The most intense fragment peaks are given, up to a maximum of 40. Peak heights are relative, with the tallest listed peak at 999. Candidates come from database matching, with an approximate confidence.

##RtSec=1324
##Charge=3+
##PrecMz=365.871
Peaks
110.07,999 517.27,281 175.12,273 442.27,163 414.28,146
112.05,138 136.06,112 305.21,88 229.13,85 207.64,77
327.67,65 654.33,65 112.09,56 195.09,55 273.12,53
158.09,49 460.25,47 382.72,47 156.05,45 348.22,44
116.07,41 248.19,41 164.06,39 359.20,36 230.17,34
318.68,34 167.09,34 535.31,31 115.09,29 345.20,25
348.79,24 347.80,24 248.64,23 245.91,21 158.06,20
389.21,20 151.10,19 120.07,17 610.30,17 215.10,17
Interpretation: [TMTpro]-HHGAVDR - very high
Mods: a TMTpro tag on the N-terminus | Theoretical neutral mass: 1094.5906 Da | Matched intensity: 72% | Bonds covered: 5 of 6 | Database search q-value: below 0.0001 | Protein: Receptor expression-enhancing protein 6 (REEP6, Q96HR9) | Residues: 147-153 | Species: Homo sapiens | Measured neutral mass: 1094.591 Da | Order taken from the database: V5-D6
Fragment annotation: 175.12 = y1 | 389.21 = y3 | 460.25 = y4 | 517.27 = y5 | 654.33 = y6 | 327.67 = y6++ | 442.27 = b1 | 318.68 = b3++ | 158.09 = y1-NH3 | 273.12 = y2-NH3 | 345.20 = b4-H2O++ | 414.28 = a1 | 167.09 = int(HG-CO) | 195.09 = int(HG) | 215.10 = int(VD) | 110.07 = Imm-H | 112.09 = Imm-R-NH3 | 305.21 = cleaved tag

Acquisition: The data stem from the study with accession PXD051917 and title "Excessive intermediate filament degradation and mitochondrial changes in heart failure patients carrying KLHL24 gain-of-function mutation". The specimen is from Homo sapiens. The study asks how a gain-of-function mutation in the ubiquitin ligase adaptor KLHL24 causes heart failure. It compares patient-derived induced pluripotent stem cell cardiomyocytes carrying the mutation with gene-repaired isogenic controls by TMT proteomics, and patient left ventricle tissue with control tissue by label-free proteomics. Peptides were produced with trypsin as the protease. Recorded with HCD fragmentation (instrument: Orbitrap Exploris 480).